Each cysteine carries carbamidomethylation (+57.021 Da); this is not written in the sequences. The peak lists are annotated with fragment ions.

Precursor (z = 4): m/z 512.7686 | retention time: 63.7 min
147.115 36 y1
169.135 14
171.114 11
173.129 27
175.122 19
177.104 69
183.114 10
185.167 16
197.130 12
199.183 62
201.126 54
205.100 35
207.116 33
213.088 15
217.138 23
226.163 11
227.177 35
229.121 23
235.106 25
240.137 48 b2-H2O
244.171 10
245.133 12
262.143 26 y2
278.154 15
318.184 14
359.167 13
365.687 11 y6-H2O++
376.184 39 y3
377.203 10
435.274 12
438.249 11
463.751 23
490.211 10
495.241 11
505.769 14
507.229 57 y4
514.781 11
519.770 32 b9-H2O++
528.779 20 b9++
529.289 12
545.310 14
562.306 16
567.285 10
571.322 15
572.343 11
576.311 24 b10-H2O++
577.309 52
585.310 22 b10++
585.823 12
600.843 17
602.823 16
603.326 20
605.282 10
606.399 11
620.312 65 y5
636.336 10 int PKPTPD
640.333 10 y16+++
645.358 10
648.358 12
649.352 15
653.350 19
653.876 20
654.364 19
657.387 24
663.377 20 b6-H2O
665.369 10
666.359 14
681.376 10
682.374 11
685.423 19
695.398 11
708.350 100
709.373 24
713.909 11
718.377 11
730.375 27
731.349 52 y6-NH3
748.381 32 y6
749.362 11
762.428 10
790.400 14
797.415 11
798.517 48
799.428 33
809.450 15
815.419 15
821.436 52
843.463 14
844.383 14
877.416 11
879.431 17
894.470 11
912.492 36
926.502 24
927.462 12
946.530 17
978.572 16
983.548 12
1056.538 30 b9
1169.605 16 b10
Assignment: EKPKPTPDYLMQLMNDK
Match confidence: almost certain
Alternative assignments: -
Modified residues: none
Calculated mass: 2047.0118 Da
Precursor mass error: +16.3 ppm
Share of listed intensity explained: 25%
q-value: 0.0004
Protein match: KH domain-containing RNA-binding protein QKI (QKI, Q96PU8)
Location: 9-25
Stretches of unproven order: K2-Y9

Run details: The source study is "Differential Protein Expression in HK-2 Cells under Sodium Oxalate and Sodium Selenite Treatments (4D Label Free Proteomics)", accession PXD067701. This one is from Homo sapiens. The protein sample was treated with trypsin for digestion. The instrument in this experiment was Q Exactive; ions were fragmented by HCD.